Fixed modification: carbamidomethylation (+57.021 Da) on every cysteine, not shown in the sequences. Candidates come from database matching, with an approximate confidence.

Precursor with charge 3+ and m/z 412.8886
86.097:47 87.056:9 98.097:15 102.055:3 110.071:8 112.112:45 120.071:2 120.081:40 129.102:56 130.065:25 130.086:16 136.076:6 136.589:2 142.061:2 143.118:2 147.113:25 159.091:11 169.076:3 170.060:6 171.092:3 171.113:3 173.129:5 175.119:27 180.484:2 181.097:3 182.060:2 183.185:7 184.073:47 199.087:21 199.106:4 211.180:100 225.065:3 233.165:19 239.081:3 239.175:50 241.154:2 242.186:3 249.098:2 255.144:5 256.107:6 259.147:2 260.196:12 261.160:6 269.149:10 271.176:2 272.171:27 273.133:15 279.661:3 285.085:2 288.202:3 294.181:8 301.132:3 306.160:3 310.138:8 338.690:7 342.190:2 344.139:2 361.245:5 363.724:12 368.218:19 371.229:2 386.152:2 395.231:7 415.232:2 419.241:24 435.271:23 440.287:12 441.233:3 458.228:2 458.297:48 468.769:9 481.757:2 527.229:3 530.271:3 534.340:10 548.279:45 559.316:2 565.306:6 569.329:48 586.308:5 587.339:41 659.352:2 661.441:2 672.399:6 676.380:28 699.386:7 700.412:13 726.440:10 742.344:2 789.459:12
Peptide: NWFLKEFPR, secure
Intensity explained: 28%
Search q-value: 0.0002
Organism: Homo sapiens
Fragment ions: 86.097 [imm. L/I] | 548.279 [y4] | 120.081 [imm. F] | 676.380 [y5] | 175.119 [y1] | 272.171 [y2] | 419.241 [y3] | 273.133 [a2] | 789.459 [y6] | 159.091 [imm. W] | 468.769 [y7^2+] | 87.056 [a1] | 395.231 [y6^2+] | 338.690 [y5^2+] | 255.144 [y2-NH3] | 530.271 [y4-H2O] | 301.132 [b2] | 102.055 [imm. E] | 659.352 [y5-NH3] | 371.229 [LKE internal] | 136.589 [y2^2+]
Likely interfering peptide: ANRPFLVFIR [z=3] - 288.202 [y2] | 342.190 [b3] | 435.271 [y3] | 534.340 [y4] | 586.308 [b5]

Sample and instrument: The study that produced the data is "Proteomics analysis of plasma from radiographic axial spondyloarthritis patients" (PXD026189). Source species: Homo sapiens. Peptides were produced with trypsin as the protease. Acquisition instrument: Q Exactive HF.